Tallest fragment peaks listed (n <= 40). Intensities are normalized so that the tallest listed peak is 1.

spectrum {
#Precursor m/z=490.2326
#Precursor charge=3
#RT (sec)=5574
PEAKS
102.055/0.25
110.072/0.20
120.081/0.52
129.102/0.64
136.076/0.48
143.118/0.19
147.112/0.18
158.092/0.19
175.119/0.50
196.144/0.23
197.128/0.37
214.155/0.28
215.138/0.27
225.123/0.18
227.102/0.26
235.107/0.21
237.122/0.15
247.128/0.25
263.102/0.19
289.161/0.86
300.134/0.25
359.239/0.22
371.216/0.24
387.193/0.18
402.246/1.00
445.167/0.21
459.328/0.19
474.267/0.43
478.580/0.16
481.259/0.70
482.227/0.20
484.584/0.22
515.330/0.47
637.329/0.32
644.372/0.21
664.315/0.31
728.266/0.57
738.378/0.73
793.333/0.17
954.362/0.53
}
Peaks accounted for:
Imm-E: 102.06
Imm-H: 110.07
y(1)-NH3: 158.09
y(1): 175.12
y(3): 289.16
y(7) 2+: 371.22
y(4): 402.25
y(5): 515.33
y(6): 644.37
b(7): 728.27
b(9): 954.36
Sequence: MSEHN[Deamidated]GAPEILGGR [80%]
Precursor neutral mass: 1467.676 Da

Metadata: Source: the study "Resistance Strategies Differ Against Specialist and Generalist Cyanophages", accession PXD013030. Recorded for this sample: organism: Synechococcus; treatment: cyanophage infection. The enzyme used for digestion was trypsin. Instrument = Q Exactive; fragmentation = HCD.